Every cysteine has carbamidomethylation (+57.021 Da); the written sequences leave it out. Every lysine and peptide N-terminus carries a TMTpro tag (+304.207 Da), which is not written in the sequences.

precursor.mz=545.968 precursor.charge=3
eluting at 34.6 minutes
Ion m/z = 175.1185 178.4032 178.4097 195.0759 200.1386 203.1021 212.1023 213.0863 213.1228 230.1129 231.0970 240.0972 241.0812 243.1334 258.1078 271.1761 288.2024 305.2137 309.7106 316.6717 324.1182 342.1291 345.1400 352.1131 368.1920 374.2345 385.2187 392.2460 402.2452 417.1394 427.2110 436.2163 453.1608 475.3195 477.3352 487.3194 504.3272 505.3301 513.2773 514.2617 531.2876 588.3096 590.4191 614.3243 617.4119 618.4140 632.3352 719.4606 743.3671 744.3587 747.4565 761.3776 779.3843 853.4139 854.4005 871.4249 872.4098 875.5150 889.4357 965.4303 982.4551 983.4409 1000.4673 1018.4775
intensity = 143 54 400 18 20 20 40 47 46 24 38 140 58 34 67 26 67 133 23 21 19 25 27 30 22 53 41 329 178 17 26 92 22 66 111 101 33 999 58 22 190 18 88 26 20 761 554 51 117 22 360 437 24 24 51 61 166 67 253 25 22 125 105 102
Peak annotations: y1 = 175.1185, int ET-CO = 203.1021, int ET-H2O = 213.0863, int EQ-CO = 230.1129, int ET = 231.0970, int EQ-H2O = 240.0972, int LE = 243.1334, int EQ = 258.1078, y2-NH3 = 271.1761, y2 = 288.2024, cleaved tag = 305.2137, y5^2 = 316.6717, int TEN = 345.1400, y3-NH3 = 385.2187, b1 = 392.2460, y3 = 402.2452, y7-H2O^2 = 436.2163, a2 = 477.3352, b2-H2O = 487.3194, b2 = 505.3301, y4-H2O = 513.2773, y4-NH3 = 514.2617, y4 = 531.2876, a3 = 590.4191, y5-H2O = 614.3243, b3 = 618.4140, y5 = 632.3352, a4 = 719.4606, y6-H2O = 743.3671, b4 = 747.4565, y6 = 761.3776, y7-H2O = 871.4249, y7-NH3 = 872.4098, b5 = 875.5150, y7 = 889.4357, y8-H2O = 1000.4673, y8 = 1018.4775
Proposed peptide: SLLEQETENLR (prob. 99%)
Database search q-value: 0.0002
Species: Homo sapiens
Measured neutral mass: 1634.882 Da

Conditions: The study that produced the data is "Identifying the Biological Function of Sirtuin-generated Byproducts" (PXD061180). Sample: Homo sapiens. Sample conditions: strain: HCT116; material: cell lysate; extract: soluble fraction after 48-58 °C heat gradient; multiplexed treatments: water control, O-acetyl-ADP-ribose, ADP-ribose, nicotinamide, NAD, AMP (1 mM each). Proteins were cut into peptides with trypsin. The measurements used Orbitrap Fusion Lumos as the mass spectrometer and HCD for fragmentation.